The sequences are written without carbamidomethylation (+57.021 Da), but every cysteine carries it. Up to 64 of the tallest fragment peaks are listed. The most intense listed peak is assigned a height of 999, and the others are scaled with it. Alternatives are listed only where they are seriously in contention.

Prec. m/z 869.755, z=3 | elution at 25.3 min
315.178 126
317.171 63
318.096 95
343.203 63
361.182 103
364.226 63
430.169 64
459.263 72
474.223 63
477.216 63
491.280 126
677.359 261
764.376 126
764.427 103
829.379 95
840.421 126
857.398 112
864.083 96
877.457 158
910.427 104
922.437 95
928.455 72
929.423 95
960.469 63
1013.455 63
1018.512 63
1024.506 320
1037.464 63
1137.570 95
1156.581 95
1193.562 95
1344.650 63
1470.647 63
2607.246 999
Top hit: AEASDVANAVLDGADALM[Oxidation]LSGETSVGK
Confidence: 0.90
Monoisotopic mass: 2606.2381 Da
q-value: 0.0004
Peak identities:
  491.280 y5
  677.359 y7
  764.376 y8
  829.379 b9
  840.421 y17(2+)
  864.083 prec-NH3(3+)
  877.457 y9
  910.427 b10-H2O
  928.455 b10
  1024.506 y10
  1137.570 y11
  1470.647 b16
  2607.246 prec

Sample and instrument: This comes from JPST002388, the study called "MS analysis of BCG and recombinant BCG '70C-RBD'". Proteolytic enzyme: trypsin. Acquisition instrument: TripleTOF 5600.